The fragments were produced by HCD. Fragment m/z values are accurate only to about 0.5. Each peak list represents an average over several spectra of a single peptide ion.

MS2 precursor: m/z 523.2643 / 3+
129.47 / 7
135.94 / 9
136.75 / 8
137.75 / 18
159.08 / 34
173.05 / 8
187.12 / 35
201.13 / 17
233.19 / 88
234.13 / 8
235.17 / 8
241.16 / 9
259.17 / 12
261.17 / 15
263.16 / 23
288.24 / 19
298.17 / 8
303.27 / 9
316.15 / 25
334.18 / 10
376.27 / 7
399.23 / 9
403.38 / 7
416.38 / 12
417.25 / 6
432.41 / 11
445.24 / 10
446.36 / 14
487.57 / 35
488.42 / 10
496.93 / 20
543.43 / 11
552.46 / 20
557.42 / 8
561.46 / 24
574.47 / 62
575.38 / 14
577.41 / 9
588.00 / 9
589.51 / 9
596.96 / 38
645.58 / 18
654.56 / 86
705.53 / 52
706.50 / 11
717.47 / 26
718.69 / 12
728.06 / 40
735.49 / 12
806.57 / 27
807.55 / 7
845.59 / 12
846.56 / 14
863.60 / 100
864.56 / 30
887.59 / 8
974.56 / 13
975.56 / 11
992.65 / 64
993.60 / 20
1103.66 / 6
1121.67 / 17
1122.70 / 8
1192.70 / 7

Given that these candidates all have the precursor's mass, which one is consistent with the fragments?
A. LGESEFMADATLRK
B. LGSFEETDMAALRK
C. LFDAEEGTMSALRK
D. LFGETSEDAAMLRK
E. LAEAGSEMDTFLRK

Option C. Counting the matched b and y ions gives 5 for A, 4 for B, 19 for C, 7 for D and 3 for E.

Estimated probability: 99%
Matched peaks:
303.27 → y2
416.38 → y3
487.57 → y4
574.47 → y5
705.53 → y6
806.57 → y7
863.60 → y8
992.65 → y9
496.93 → y9(2+)
1121.67 → y10
561.46 → y10(2+)
1192.70 → y11
596.96 → y11(2+)
654.56 → y12(2+)
728.06 → y13(2+)
261.17 → b2
376.27 → b3
557.42 → y5-NH3
846.56 → y8-NH3
1103.66 → y10-H2O
552.46 → y10-H2O(2+)
588.00 → y11-H2O(2+)
645.58 → y12-H2O(2+)
233.19 → a2
432.41 → b8(2+) or y8(2+)
488.42 → y4 M+1
575.38 → y5 M+1
706.50 → y6 M+1
807.55 → y7 M+1
864.56 → y8 M+1
993.60 → y9 M+1
1122.70 → y10 M+1